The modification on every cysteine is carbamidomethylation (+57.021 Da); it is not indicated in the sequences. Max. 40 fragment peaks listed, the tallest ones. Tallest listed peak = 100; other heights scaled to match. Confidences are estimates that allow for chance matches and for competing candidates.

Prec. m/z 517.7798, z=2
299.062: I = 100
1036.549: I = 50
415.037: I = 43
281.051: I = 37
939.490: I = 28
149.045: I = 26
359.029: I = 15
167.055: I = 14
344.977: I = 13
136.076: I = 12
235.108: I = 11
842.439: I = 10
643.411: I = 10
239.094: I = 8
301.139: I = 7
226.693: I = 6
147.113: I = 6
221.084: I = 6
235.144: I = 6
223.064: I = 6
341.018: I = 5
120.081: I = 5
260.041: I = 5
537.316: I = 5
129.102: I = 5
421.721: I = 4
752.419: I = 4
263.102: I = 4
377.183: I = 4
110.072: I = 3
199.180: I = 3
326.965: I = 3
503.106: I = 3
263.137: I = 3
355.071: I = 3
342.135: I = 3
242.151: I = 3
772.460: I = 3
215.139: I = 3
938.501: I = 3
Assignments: 147.113 = y1 +K; 643.411 = y6; 772.460 = y7 +E; 263.102 = b2 +DF; 129.102 = y1-H2O; 235.108 = a2; 120.081 = F immonium
Suggested sequence: DFEAIIQAK
Conf.: 90%
Elemental formula: C47H75N11O15 | Error: +0.6 ppm | Explained intensity: 9% | Bonds covered: 3 of 8 | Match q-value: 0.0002 | Protein: E3 ubiquitin-protein ligase RNF8 (RNF8, O76064) | Residues the ladder does not order: D1-F2, A4-A8

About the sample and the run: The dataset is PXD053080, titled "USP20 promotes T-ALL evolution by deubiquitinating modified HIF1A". The sample is from Homo sapiens. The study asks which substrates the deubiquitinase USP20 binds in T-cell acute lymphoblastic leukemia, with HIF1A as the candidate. The sample: material: cell lysate immunoprecipitate; genotype: USP20-Flag overexpression; treatment: anti-Flag (USP20-Flag) pull-down. Cleavage enzyme: trypsin. Analysis was carried out on Orbitrap Exploris 480. Processing: isotope clusters collapsed and converted to charge 1; other peaks left as measured.